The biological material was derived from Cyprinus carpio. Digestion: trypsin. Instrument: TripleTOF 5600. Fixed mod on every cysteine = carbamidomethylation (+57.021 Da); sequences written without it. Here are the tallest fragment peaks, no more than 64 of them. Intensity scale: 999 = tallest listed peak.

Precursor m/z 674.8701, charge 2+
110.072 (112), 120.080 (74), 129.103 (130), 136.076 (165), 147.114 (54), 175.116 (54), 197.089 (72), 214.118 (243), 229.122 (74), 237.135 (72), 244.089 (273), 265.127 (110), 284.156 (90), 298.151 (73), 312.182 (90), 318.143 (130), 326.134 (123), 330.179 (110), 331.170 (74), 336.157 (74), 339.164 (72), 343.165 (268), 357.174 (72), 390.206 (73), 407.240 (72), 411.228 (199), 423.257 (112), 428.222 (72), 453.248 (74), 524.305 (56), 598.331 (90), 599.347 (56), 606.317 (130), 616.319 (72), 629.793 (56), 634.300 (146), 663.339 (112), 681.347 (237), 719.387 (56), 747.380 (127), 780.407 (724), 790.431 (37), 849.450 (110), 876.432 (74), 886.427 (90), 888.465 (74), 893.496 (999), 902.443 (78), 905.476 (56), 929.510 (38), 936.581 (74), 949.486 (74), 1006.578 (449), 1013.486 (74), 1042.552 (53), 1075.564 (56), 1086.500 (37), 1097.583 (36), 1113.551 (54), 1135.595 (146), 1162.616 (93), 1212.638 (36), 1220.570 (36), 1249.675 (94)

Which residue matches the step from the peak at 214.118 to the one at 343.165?
Spacing 129.047 -> glutamate (E), residue mass 129.043.

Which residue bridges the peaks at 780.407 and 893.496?
They sit 113.089 apart, and that matches leucine or isoleucine (L/I) (residue mass 113.084).

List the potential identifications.
VNEIIVEEYLK
Confidence in the match: 0.99

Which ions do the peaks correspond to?
| m/z | ion |
|---|---|
| 129.103 | y(1)-H2O |
| 136.076 | imm. Y |
| 147.114 | y(1) |
| 197.089 | b(2)-NH3 |
| 214.118 | b(2) |
| 326.134 | b(3)-NH3 |
| 339.164 | internal NEI-H2O |
| 343.165 | b(3) |
| 357.174 | internal NEI |
| 423.257 | y(3) |
| 663.339 | y(5)-H2O |
| 681.347 | y(5) |
| 780.407 | y(6) |
| 893.496 | y(7) |
| 1006.578 | y(8) |
| 1249.675 | y(10) |

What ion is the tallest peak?
The identity of the m/z 893.496 peak is y(7): the last 7 residues (IVEEYLK), charge 1+.

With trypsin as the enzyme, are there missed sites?
None were missed.